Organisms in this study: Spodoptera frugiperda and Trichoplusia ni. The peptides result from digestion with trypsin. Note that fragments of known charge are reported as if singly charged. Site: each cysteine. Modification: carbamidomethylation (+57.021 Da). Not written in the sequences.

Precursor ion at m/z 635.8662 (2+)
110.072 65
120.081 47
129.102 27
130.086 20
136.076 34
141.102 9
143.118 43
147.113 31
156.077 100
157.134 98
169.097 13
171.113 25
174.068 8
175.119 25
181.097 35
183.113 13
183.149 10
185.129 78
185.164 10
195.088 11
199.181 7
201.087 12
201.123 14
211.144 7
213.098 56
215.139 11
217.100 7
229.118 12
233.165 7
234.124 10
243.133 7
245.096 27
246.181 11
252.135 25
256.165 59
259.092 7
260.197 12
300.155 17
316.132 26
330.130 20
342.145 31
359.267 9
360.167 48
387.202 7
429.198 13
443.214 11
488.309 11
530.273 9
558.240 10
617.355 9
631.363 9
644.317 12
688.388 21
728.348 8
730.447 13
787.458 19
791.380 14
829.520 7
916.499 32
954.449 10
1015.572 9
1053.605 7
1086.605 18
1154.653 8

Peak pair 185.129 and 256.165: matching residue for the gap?
The peaks are 71.036 apart, matching alanine (A) with residue mass 71.037.

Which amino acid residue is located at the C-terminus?
K, that is, lysine.

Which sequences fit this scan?
AIAVEVAEEIVK (prob. 99%)

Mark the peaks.
147.113,y1
246.181,y2
359.267,y3
488.309,y4
617.355,y5
688.388,y6
787.458,y7
916.499,y8
1015.572,y9
1086.605,y10
185.129,b2
256.165,b3
129.102,y1-18
130.086,y1-17
157.134,a2
300.155,int(AVE)
330.130,int(AEE)
429.198,int(EVAE)
443.214,int(AEEI)

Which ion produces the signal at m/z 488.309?
m/z 488.309 is assigned as y4, that is, the last 4 residues (EIVK), charge 1+.